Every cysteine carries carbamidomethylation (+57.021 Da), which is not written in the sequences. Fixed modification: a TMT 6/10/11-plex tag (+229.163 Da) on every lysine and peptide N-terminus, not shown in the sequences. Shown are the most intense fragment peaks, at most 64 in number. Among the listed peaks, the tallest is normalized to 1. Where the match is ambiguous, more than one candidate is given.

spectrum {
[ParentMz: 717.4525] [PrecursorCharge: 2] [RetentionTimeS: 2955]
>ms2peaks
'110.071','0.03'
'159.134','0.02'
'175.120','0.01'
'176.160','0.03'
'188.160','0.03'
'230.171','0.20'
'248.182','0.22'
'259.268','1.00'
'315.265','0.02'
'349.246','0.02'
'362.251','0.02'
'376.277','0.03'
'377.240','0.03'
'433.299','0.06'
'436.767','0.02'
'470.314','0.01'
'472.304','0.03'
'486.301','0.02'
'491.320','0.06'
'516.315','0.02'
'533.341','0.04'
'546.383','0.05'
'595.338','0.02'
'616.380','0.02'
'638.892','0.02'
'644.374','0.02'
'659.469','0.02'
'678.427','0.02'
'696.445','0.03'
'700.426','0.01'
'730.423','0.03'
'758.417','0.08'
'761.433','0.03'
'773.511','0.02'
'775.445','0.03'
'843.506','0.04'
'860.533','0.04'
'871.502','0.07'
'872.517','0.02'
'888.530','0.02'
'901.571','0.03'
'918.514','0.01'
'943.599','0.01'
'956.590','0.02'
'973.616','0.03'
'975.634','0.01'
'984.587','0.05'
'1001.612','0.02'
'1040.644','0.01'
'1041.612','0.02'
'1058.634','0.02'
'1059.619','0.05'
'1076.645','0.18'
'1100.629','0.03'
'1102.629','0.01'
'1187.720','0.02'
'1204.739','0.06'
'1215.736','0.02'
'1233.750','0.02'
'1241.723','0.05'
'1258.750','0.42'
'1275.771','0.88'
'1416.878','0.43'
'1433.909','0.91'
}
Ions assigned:
whole tag: 230.171
a1: 349.246
y1: 376.277
b1: 377.240
y2: 433.299
b2-NH3: 516.315
b2: 533.341
y3: 546.383
b3-NH3: 644.374
y4: 659.469
b4-NH3: 758.417
y5: 773.511
b4: 775.445
a5: 860.533
b5-NH3: 871.502
b5: 888.530
y6: 901.571
a6: 973.616
b6-NH3: 984.587
b6: 1001.612
y7-NH3: 1040.644
b7-NH3: 1041.612
b7: 1058.634
parent: 1433.909
Best match: FRQNLLGK
How sure: probable
Formula: C60[13C]8H114N16[15N]2O15; Calculated mass: 1432.8920 Da; Precursor error: -1.1 ppm; Cleavages seen: 7 of 7; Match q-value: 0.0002; Species: Bacillus subtilis

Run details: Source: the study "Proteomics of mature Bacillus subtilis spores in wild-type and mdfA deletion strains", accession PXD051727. Species: Bacillus subtilis PY79. Sample details: strain: PY79; material: mature spores; extract: high pH reversed-phase peptide fraction; fraction: 8. The peptides come from proteins digested with trypsin. Which instrument? Orbitrap Fusion.